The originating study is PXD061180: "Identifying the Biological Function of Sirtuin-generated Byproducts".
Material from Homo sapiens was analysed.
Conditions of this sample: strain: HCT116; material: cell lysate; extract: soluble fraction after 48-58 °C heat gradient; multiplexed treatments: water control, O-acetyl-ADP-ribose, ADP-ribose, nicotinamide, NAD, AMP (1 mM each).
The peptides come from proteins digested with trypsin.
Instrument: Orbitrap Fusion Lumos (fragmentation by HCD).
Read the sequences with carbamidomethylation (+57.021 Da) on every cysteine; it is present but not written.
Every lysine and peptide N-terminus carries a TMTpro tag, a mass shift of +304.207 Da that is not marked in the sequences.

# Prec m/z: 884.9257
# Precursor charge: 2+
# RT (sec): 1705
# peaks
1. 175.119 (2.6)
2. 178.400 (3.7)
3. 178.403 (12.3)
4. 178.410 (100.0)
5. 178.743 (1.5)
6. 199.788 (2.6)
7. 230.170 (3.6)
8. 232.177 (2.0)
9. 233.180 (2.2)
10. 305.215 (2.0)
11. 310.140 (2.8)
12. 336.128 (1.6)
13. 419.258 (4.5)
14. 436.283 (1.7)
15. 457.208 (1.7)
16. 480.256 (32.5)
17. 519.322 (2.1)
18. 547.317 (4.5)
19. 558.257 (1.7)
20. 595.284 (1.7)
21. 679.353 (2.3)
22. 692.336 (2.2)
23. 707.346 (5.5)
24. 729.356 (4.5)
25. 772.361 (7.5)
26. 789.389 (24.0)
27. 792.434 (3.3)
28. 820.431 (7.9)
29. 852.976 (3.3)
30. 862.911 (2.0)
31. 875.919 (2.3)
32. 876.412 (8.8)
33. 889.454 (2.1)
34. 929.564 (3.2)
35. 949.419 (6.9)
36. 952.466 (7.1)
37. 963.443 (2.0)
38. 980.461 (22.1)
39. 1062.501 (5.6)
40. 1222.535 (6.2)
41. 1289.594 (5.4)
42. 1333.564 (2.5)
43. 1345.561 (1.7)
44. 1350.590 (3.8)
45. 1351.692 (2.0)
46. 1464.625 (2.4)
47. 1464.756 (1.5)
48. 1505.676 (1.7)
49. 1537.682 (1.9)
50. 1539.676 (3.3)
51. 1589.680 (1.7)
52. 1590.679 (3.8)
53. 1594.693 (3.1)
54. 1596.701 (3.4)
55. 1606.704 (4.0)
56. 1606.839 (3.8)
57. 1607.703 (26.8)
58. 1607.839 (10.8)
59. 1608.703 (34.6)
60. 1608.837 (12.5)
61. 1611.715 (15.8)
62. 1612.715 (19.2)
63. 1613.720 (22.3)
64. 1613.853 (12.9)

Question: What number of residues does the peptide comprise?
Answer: 12 residues.

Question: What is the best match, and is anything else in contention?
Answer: NQCLCPPDFTGR [confident, 99%]

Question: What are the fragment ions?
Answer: 175.119 -> y1; 305.215 -> whole tag; 310.140 -> internal PPD; 419.258 -> b1; 457.208 -> internal PPDF; 480.256 -> y4; 519.322 -> a2; 547.317 -> b2; 558.257 -> internal PPDFT; 595.284 -> y5; 679.353 -> a3; 692.336 -> y6; 707.346 -> b3; 772.361 -> y7-NH3; 789.389 -> y7; 792.434 -> a4; 820.431 -> b4; 875.919 -> precursor-H2O(2+); 876.412 -> precursor-NH3(2+); 949.419 -> y8; 952.466 -> a5; 963.443 -> b5-NH3; 980.461 -> b5; 1062.501 -> y9; 1222.535 -> y10; 1289.594 -> b8; 1333.564 -> y11-NH3; 1350.590 -> y11

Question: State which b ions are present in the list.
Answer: b1, b2, b3, b4, b5 and b8.

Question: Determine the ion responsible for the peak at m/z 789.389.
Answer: Peak at m/z 789.389, assigned y7: the last 7 residues (PPDFTGR), charge 1+.

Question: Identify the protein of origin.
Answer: Latent-transforming growth factor beta-binding protein 3 (LTBP3, Q9NS15), residues 127 to 138.

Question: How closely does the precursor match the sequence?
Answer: Theoretical m/z = 884.9251, thus error = +0.6 ppm.